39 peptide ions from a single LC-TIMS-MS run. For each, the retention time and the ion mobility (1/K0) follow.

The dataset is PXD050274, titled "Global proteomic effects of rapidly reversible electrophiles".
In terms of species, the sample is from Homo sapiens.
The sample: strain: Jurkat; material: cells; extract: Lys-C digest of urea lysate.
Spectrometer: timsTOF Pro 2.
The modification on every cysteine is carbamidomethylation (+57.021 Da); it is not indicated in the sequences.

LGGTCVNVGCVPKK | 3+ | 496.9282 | 22.5 min | 0.772
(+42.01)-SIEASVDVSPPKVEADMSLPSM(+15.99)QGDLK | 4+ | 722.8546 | 41.7 min | 0.955
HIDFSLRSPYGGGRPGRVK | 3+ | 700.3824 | 25.0 min | 0.898
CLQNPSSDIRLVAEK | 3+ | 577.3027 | 29.2 min | 0.861
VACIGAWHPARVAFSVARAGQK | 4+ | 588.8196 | 30.5 min | 0.873
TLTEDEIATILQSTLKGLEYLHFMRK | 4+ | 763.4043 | 55.7 min | 0.960
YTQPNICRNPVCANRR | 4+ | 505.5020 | 20.8 min | 0.801
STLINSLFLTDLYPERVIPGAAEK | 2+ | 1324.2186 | 47.8 min | 1.267
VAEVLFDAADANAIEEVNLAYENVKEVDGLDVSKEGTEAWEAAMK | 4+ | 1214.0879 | 51.2 min | 1.254
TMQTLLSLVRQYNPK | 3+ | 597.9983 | 41.3 min | 0.854
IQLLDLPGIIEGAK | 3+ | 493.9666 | 48.0 min | 0.799
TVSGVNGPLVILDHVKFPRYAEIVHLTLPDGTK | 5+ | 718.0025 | 45.3 min | 0.956
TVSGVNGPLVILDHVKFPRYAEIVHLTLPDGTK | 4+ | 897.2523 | 45.5 min | 1.044
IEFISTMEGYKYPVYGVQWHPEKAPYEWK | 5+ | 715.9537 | 40.2 min | 0.963
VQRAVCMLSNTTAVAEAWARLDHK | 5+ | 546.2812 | 38.4 min | 0.814
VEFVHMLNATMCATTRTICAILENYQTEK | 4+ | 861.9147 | 56.6 min | 0.905
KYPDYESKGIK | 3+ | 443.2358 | 18.2 min | 0.743
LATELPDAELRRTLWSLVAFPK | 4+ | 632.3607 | 48.8 min | 0.881
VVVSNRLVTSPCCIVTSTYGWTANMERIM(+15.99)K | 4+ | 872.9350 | 40.4 min | 1.037
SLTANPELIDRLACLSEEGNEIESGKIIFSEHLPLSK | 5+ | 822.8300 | 46.5 min | 1.011
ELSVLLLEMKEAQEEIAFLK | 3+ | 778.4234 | 52.5 min | 0.997
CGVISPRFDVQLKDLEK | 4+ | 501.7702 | 34.4 min | 0.784
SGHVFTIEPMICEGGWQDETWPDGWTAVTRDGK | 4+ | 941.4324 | 43.8 min | 1.020
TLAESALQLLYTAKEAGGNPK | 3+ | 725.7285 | 43.8 min | 0.967
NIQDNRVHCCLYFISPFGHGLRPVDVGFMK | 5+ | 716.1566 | 40.2 min | 0.962
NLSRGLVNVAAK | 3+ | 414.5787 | 24.1 min | 0.710
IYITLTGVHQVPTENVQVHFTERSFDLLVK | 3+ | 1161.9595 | 41.5 min | 1.258
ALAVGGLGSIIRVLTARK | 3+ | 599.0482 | 44.8 min | 0.877
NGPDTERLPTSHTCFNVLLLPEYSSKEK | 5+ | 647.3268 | 35.4 min | 0.930
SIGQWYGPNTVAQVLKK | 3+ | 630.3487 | 37.1 min | 0.883
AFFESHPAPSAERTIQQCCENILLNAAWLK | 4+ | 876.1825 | 43.3 min | 1.059
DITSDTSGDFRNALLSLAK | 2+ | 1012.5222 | 43.8 min | 1.162
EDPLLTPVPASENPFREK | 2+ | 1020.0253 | 35.9 min | 1.166
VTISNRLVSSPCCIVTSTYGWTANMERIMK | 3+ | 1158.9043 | 43.9 min | 1.259
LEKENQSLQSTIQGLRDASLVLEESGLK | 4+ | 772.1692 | 45.1 min | 0.961
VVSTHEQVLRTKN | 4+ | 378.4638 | 16.3 min | 0.723
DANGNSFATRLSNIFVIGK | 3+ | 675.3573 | 44.2 min | 0.898
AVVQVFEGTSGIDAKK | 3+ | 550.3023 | 29.2 min | 0.846
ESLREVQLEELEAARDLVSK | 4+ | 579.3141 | 38.3 min | 0.827